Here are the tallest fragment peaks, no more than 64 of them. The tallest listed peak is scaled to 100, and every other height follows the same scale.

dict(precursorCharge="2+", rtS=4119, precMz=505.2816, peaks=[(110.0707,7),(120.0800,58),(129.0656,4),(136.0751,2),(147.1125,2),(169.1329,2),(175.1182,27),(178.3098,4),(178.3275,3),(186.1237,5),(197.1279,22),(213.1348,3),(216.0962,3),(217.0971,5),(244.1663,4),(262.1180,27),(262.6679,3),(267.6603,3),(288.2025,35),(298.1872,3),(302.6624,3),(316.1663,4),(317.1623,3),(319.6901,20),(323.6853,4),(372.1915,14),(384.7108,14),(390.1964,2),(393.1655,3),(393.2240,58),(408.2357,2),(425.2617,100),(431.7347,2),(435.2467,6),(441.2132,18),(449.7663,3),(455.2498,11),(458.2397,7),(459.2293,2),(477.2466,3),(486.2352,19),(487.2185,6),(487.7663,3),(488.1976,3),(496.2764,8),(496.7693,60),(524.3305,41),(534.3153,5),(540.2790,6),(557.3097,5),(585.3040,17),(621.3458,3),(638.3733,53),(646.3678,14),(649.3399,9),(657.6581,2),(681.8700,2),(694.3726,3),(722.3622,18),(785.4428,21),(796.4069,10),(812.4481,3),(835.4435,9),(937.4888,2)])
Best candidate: [Gln->pyro-Glu]-QIFNVHLR (prob. 99%)
Chemical formula: C47H72N14O11
Theoretical neutral mass: 1008.5505 Da
Error: -1.8 ppm
Matched intensity: 79%
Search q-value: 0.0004
Assignments:
425.2617 → y3
496.7693 → precursor-NH3++
120.0800 → F immonium
393.2240 → y6++
638.3733 → y5
524.3305 → y4
288.2025 → y2
262.1180 → int FN
175.1182 → y1
197.1279 → a2
785.4428 → y6
319.6901 → y5++
486.2352 → b4
722.3622 → b6
585.3040 → b5
372.1915 → b3
384.7108 → y6-NH3++
835.4435 → b7
496.2764 → precursor-H2O++
110.0707 → H immonium
458.2397 → a4
557.3097 → a5
262.6679 → y4++
449.7663 → y7++
621.3458 → y5-NH3
408.2357 → y3-NH3

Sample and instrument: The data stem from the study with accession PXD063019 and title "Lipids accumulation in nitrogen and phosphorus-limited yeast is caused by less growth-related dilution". The study's record names Yarrowia lipolytica and Rhodotorula toruloides. Sample conditions: strain: IFO0880; material: cells; method: label-free data-dependent acquisition, Orbitrap Fusion Lumos. Protease for the digest: trypsin. Tandem mass spectra were obtained by HCD.